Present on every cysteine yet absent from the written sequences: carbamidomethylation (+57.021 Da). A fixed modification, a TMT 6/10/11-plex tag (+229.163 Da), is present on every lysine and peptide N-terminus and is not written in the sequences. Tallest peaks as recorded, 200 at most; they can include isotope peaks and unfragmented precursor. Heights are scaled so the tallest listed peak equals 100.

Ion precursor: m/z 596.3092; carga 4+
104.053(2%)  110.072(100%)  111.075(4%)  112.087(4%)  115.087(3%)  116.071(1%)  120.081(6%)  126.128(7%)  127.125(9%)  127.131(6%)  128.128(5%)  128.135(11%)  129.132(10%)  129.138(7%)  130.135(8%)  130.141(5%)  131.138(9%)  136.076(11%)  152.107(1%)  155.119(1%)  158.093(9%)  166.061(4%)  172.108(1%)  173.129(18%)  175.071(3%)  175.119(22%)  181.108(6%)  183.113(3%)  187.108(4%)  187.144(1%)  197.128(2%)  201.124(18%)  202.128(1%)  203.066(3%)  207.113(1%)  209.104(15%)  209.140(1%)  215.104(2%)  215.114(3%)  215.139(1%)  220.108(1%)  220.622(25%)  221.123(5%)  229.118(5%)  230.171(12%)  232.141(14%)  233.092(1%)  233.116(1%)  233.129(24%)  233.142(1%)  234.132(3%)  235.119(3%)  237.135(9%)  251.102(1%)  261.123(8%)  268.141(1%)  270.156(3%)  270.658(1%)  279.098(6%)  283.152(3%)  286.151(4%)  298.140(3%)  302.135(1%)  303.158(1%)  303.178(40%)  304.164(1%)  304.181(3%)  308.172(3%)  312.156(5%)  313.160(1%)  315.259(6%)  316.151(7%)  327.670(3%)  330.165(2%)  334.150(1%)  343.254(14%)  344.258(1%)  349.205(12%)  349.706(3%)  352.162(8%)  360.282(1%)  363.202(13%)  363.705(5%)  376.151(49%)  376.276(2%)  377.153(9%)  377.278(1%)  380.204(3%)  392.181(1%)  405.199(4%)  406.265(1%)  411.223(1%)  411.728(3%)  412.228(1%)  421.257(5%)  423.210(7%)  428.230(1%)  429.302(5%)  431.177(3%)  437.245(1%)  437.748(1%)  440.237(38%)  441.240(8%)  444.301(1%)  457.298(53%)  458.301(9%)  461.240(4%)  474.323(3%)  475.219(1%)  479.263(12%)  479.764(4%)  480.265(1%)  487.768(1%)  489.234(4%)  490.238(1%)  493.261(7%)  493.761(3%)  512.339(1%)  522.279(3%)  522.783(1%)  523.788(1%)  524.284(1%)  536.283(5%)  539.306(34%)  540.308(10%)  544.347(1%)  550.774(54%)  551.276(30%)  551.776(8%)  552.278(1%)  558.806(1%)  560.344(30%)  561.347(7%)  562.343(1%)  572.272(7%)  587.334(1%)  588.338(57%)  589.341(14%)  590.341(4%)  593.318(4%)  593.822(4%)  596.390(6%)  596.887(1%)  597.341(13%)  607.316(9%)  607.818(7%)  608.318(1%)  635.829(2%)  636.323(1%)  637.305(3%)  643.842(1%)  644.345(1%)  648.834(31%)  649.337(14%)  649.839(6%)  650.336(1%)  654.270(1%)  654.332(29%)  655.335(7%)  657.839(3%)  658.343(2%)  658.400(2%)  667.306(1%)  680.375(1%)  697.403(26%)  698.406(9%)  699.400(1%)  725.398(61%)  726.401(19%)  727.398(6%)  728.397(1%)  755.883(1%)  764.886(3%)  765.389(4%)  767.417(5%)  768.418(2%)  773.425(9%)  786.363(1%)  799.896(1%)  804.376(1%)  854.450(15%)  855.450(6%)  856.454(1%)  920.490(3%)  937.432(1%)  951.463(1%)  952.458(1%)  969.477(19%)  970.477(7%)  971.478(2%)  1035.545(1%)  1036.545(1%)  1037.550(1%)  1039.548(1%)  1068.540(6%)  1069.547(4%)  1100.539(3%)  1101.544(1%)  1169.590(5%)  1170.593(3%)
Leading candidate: LNMHPYDLTVDSLDVHAGR - 99%
PTMs: only the fixed ones | Chemical formula: C101[13C]4H165N28[15N]O32S | Monoisotopic mass: 2381.2001 Da | Precursor error: +3.2 ppm | Explained intensity: 88% | Bond coverage: 18 of 18 | From protein: AMP deaminase 1 (Ampd1, Q3V1D3) | Precursor neutral mass: 2381.208 Da
Ions assigned: imm M 104.053; imm H 110.072; imm H isotope 111.075; imm R-NH3 112.087; reporter ion 126.128; reporter ion 127.125; reporter ion 127.131; reporter ion 128.128; reporter ion 128.135; reporter ion 129.132; reporter ion 129.138; reporter ion 130.135; reporter ion 130.141; reporter ion 131.138; imm Y 136.076; y1-NH3 158.093; internal-TV-CO 173.129; internal-DS-CO 175.071; y1 175.119; internal-HA-CO 181.108; internal-TV-H2O 183.113; internal-VD-CO 187.108; internal-LT-CO 187.144; internal-LT-H2O 197.128; internal-TV 201.124; internal-TV isotope 202.128; internal-DS 203.066; internal-HA 209.104; internal-VH-CO 209.140; internal-VD 215.104; y2-NH3 215.114; internal-LT 215.139; y4++ 220.622; y4++ isotope 221.123; internal-DL 229.118; cleaved tag 230.171; y2 232.141; internal-PY-CO 233.129; internal-PY-CO isotope 234.132; internal-HP 235.119; internal-VH 237.135; internal-YD-CO 251.102; internal-PY 261.123; y5++ 270.156; y5++ isotope 270.658; internal-YD 279.098; y3-NH3 286.151; internal-TVD-H2O 298.140; internal-VDS 302.135; y3 303.178; y3 isotope 304.181; internal-VHA 308.172; internal-DLT-H2O 312.156; internal-DLT-H2O isotope 313.160; a1 315.259; internal-TVD 316.151; y6++ 327.670; internal-DLT 330.165; b1 343.254; b1 isotope 344.258; internal-DVH 352.162; b4++ 363.202; b4++ isotope 363.705; internal-PYD 376.151; internal-PYD isotope 377.153; internal-YDL 392.181; b5++ 411.728; b5++ isotope 412.228; y4-NH3 423.210; y12+++ 428.230; a2 429.302; internal-DSLD 431.177; y4 440.237; y4 isotope 441.240; b2 457.298; b2 isotope 458.301; internal-PYDL 489.234; internal-PYDL isotope 490.238; b6++ 493.261; b6++ isotope 493.761; y5-NH3 522.279; y5 539.306; y5 isotope 540.308; b7++ 550.774; b7++ isotope 551.276; b7++ 2nd isotope 551.776; b7++ 3rd isotope 552.278; a3 560.344; a3 isotope 561.347; b3 588.338; b3 isotope 589.341; b3 2nd isotope 590.341; b8++ 607.316; b8++ isotope 607.818; b8++ 2nd isotope 608.318; y6-H2O 636.323; y6-NH3 637.305; b9-H2O++ 648.834; b9-H2O++ isotope 649.337; b9-H2O++ 2nd isotope 649.839; b9-H2O++ 3rd isotope 650.336; y6 654.332; y6 isotope 655.335; b9++ 657.839; b9++ isotope 658.343; a4 697.403; a4 isotope 698.406; b4 725.398; b4 isotope 726.401; b4 2nd isotope 727.398; b4 3rd isotope 728.397; b11-H2O++ 755.883; b11++ 764.886; b11++ isotope 765.389; y7 767.417; y7 isotope 768.418; b12-NH3++ 799.896; y8 854.450; y8 isotope 855.450; y8 2nd isotope 856.454; y9-H2O 951.463; y9-H2O isotope 952.458; y9 969.477; y9 isotope 970.477; y9 2nd isotope 971.478; y10 1068.540; y10 isotope 1069.547; b7 1100.539; b7 isotope 1101.544; y11 1169.590; y11 isotope 1170.593

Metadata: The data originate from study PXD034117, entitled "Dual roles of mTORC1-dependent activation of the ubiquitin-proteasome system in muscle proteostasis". The sample was taken from Mus musculus. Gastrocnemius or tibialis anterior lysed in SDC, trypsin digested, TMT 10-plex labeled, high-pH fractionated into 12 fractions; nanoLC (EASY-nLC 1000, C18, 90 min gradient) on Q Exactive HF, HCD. Experimental condition: material: skeletal muscle. Protease used: trypsin. What were the spectra measured on? Q Exactive HF.